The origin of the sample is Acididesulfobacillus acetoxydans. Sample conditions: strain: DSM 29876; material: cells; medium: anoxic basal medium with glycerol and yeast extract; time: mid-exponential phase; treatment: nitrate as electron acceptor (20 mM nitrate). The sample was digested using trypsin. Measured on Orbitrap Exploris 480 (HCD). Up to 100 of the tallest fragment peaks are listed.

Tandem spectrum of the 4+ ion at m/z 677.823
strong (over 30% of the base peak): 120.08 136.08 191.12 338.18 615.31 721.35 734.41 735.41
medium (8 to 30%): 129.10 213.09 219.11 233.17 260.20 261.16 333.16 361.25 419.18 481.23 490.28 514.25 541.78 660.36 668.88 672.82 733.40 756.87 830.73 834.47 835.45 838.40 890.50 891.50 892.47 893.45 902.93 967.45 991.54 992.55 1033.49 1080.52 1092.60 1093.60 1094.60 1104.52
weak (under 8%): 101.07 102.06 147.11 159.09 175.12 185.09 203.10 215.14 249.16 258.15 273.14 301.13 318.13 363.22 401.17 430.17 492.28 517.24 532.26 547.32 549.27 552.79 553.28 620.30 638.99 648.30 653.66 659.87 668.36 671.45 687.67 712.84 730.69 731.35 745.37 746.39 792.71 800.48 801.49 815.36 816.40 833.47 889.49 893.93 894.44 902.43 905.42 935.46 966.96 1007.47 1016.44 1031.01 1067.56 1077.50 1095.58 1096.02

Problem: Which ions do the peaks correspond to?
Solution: y1 +R 175.12, y2 +Y 338.18, y9^2 541.78, y10^2 +F 615.31, y11^2 +D 672.82, y12^2 +P 721.35, y12^3 481.23, y13^2 +A 756.87, y14^2 +Y 838.40, y15^2 +Q 902.43, y16^2 +E 966.96, y17^2 +K 1031.01, y17^3 687.67, y18^3 +E 730.69, y19^3 +W 792.71, y20^3 +N 830.73, b2 +AF 219.11, b3 +N 333.16, b7 905.42, b8 +Q 1033.49, b8^2 517.24, y12-NH3^2 712.84, y15-NH3^2 893.93, b8-NH3 1016.44, b15-H2O^2 902.93, a2 191.12, int(PD-CO) 185.09, int(PD) 213.09, int(EK) 258.15, int(NW-CO) 273.14, int(NW) 301.13, int(NWE) 430.17, int(KEQY) 549.27, imm. Q 101.07, imm. E 102.06, imm. F 120.08, imm. Y 136.08, imm. W 159.09, y15-NH3^2+i 894.44, y16^2+i 967.45

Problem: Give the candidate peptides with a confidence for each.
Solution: AFNWEKEQYAPDFPVGYGRDYR
P(correct): 99%

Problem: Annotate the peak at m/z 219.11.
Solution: m/z 219.11, ion b2, the first 2 residues (AF), charge 1+.

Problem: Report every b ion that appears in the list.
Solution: b2, b3, b7 and b8.